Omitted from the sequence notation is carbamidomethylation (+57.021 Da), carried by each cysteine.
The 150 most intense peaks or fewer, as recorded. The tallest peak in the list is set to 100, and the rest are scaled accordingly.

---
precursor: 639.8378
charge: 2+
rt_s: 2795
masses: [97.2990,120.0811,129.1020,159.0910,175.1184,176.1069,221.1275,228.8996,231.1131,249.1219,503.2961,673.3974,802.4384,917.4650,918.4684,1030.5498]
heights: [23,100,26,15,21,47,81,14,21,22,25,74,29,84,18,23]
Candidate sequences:
1. FTLDEGLSAAVR - almost certain
Modified residues: none; Calculated mass: 1277.6616 Da; Explained intensity: 80%; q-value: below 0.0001; Species: Caulobacter vibrioides; Observed mass: 1277.661 Da
Matched peaks: 175.1184 is y1 +R, 503.2961 is y5, 673.3974 is y7 +GL, 802.4384 is y8 +E, 917.4650 is y9 +D, 1030.5498 is y10 +L, 249.1219 is b2 +FT, 231.1131 is b2-H2O, 221.1275 is a2, 120.0811 is imm(F), 918.4684 is y9 M+1

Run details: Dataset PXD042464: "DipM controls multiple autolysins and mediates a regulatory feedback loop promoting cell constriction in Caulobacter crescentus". The sample analysed here came from Caulobacter vibrioides. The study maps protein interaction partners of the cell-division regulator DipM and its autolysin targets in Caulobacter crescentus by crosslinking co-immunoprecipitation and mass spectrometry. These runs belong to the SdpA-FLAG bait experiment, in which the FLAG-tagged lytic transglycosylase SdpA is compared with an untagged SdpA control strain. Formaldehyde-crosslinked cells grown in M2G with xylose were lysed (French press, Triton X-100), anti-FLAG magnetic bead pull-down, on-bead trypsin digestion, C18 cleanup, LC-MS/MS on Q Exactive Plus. Experimental condition: strain: NA1000 derivative; material: cells; extract: anti-FLAG co-immunoprecipitation after formaldehyde crosslinking. Digestion: trypsin. Spectra from Q Exactive Plus, fragmentation method HCD.